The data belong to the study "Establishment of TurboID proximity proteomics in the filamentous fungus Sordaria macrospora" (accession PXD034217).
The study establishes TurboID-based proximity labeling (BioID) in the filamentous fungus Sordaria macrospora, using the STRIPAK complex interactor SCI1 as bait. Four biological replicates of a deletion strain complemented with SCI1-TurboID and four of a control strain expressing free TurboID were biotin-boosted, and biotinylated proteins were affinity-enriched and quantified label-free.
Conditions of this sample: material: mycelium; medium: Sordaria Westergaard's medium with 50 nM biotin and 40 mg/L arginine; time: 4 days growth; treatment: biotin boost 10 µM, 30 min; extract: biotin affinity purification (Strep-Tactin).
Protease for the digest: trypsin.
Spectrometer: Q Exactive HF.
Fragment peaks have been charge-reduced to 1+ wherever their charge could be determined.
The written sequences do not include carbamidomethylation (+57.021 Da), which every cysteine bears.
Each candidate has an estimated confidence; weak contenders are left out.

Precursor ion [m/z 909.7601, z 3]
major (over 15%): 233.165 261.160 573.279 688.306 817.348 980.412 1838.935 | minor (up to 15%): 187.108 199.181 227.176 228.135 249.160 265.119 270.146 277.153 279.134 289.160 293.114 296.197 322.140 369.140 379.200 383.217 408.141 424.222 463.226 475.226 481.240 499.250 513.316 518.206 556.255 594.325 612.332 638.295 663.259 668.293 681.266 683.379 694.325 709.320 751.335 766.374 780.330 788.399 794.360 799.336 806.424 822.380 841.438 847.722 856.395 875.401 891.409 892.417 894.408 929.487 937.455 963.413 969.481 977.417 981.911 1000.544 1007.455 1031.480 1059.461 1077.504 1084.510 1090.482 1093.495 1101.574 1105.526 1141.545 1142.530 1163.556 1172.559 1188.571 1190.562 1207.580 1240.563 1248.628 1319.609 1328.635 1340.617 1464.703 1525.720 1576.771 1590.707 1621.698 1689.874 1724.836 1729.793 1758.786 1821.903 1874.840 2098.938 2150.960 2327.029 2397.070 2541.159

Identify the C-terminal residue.
Arginine, written R.

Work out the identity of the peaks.
b2: 187.108
int(GGI): 228.135
y2: 289.160
int(SFS): 322.140
y4: 475.226
y10-H2O^2: 573.279
y5: 638.295
y6: 709.320
b9: 766.374
y24^3: 847.722
y7: 856.395
y8: 969.481
y10: 1163.556
y13: 1525.720
b17: 1621.698
b18: 1758.786
y16: 1874.840
y18: 2098.938
y22: 2397.070
y24: 2541.159

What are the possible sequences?
* SVGSAGGIHSFSDSQFGHIFAYGENR (99%)